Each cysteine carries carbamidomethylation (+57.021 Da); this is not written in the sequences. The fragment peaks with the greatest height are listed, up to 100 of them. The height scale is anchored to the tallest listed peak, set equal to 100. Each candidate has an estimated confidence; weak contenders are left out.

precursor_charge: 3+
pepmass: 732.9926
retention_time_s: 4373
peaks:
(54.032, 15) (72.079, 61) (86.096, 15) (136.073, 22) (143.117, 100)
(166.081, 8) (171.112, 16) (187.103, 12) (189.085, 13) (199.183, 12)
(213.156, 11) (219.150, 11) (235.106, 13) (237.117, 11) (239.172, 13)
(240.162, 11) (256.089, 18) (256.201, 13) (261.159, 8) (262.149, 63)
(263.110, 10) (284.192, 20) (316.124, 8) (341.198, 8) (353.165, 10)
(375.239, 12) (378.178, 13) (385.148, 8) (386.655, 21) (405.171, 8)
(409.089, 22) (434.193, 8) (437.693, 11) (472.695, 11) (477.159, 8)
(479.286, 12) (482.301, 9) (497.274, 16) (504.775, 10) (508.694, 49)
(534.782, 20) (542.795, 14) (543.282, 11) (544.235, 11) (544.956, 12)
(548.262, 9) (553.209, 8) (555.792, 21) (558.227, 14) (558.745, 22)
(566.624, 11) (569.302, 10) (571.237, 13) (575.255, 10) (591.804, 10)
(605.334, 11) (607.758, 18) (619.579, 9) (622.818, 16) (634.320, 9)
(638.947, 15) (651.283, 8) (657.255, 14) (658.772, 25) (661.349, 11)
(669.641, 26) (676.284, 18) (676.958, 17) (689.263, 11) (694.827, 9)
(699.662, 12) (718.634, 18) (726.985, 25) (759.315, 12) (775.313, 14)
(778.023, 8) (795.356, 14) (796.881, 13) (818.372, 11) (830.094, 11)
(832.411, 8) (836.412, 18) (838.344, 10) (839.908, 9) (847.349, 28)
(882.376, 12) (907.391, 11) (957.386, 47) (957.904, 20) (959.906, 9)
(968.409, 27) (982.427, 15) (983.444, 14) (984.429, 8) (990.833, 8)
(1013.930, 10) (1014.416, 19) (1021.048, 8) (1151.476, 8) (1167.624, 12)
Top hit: GILGYTEEDVVSTDFVGDSR with a calcium ion in place of two protons (+37.947 Da); the site is not settled
Estimated probability: 0.40
Measured neutral mass: 2195.956 Da
Identified fragments:
mz,ion
262.149,y2
434.193,y4
795.356,y7
983.444,y9
847.349,y15++
957.386,y17++
1013.930,y18++
676.284,y18+++
171.112,b2
284.192,b3
605.334,b6
838.344,y15-H2O++
143.117,a2
256.201,a3
726.985,p-H2O+++
72.079,immonium V
86.096,immonium L/I
136.073,immonium Y

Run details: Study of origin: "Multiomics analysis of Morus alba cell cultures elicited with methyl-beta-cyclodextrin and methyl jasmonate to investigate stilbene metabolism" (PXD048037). Source species: Morus alba. Conditions of this sample: material: suspension culture cells; extract: total protein, phenol extraction, tryptic digest. Enzyme used for proteolysis: trypsin. Spectra were recorded on 6550 iFunnel Q-TOF LC/MS using CID fragmentation.